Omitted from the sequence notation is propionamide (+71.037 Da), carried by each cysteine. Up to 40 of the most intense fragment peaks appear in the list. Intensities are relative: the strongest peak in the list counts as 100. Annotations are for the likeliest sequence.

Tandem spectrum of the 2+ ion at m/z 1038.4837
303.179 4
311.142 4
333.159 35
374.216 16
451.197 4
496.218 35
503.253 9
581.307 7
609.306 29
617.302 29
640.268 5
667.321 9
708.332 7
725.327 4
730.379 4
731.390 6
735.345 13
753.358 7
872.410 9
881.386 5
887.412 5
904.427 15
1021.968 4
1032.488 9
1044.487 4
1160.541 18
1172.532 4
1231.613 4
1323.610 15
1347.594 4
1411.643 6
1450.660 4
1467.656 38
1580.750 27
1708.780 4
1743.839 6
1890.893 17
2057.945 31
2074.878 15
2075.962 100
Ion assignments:
303.179 → y(2)+ +QR
374.216 → y(3)+ +A
503.253 → y(4)+ +E
617.302 → y(5)+ +N
730.379 → y(6)+ +I
904.427 → y(7)+ +C
1032.488 → y(8)+ +Q
1160.541 → y(9)+ +Q
1323.610 → y(10)+ +Y
1467.656 → y(12)+ +GS
1580.750 → y(13)+ +I
1743.839 → y(14)+ +Y
872.410 → y(14)++
1890.893 → y(15)+ +F
333.159 → b(3)+ +NAF
496.218 → b(4)+ +Y
609.306 → b(5)+ +I
753.358 → b(7)+ +GS
1044.487 → b(9)+ +YQ
1172.532 → b(10)+ +Q
887.412 → y(7)-NH3+
1450.660 → y(12)-NH3+
725.327 → y(12)-H2O++
735.345 → b(7)-H2O+
581.307 → a(5)+
2075.962 → precursor+
311.142 → internal-FY
ID: NAFYIGSYQQCINEAQR, 99%
Modifications: only the fixed ones
Monoisotopic mass: 2074.9531 Da
Intensity explained: 82%
Bond coverage: 13 of 16
Source protein: Coatomer subunit epsilon (COPE, O14579)
Location: 24-40
Organism: Homo sapiens
Precursor neutral mass: 2074.953 Da
Residues whose order the peaks leave open: N1-A2, G6-S7, Q16-R17

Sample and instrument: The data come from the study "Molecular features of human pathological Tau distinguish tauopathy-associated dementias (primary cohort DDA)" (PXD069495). This one is from Homo sapiens. The sample: material: cerebral cortex; clinical group: Alzheimer disease; extract: sarkosyl-insoluble fraction. Digestion of the proteins employed trypsin. Run on timsTOF Pro.